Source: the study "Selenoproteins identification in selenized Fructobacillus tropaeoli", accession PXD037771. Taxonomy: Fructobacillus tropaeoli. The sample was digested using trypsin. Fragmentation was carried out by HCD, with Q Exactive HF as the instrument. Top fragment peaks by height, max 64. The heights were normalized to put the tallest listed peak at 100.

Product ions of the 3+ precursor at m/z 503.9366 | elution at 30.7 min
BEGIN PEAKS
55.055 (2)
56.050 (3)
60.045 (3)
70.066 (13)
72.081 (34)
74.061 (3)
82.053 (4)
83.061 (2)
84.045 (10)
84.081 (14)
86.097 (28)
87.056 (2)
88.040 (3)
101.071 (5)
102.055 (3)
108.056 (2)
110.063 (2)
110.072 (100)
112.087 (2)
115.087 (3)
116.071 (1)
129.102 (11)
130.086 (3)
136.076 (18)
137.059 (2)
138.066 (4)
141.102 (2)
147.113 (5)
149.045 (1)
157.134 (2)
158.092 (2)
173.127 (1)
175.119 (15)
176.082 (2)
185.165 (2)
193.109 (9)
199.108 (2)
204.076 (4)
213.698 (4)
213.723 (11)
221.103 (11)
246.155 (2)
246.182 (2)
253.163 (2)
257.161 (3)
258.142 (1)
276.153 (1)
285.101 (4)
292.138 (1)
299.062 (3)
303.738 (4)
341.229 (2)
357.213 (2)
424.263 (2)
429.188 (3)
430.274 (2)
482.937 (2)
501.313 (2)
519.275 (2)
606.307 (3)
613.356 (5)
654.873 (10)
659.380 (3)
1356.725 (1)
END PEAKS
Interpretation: HM(+15.99)ALRPEGTAGVVR, fairly confident
Mods: oxidation on M2
Precursor mass error: -0.1 ppm
Explained intensity: 59%
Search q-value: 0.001
Source protein: Histidine--tRNA ligase (hisS, A0ABN9YIN2)
Organism: Fructobacillus tropaeoli
Observed mass: 1508.788 Da
Stretches of unproven order: H1-M2, A3-E7, G8-T9, G11-V13
Labelled peaks: 70.066 = P immonium; 72.081 = V immonium; 74.061 = T immonium; 84.045 = E-H2O immonium; 86.097 = L/I immonium; 102.055 = E immonium; 110.072 = H immonium; 112.087 = R-NH3 immonium; 158.092 = y_1-NH3; 175.119 = y_1; 221.103 = b_2-CH4SO; 257.161 = y_2-NH3; 285.101 = b_2; 292.138 = b_3-CH4SO; 341.229 = internal-ALR; 430.274 = y_4; 501.313 = y_5; 613.356 = y_12++; 659.380 = y_7